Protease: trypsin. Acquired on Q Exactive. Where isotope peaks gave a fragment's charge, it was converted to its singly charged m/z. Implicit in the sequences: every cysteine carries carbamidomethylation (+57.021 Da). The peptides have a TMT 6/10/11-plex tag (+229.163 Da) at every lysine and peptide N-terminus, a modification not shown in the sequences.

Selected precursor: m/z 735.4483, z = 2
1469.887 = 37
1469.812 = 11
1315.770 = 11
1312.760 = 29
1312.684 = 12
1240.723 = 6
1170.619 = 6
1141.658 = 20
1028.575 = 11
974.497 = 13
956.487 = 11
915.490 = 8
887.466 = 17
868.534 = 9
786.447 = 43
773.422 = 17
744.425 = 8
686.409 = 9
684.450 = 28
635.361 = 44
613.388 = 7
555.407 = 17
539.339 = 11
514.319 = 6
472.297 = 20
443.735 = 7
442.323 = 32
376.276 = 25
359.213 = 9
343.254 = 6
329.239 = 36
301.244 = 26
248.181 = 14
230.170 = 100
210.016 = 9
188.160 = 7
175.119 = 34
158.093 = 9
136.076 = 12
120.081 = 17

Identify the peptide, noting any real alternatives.
VLIEPSINSLR - secure

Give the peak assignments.
y(1)-NH3 158.093
y(1) 175.119
intact tag 230.170
a(1) 301.244
b(1) 329.239
b(2) 442.323
b(3) 555.407
b(4) 684.450
y(7) 786.447
b(6) 868.534
y(8) 915.490
y(9) 1028.575
y(10) 1141.658
precursor 1469.887

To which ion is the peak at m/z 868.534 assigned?
That peak, m/z 868.534, is b(6): the first 6 residues (VLIEPS), charge 1+.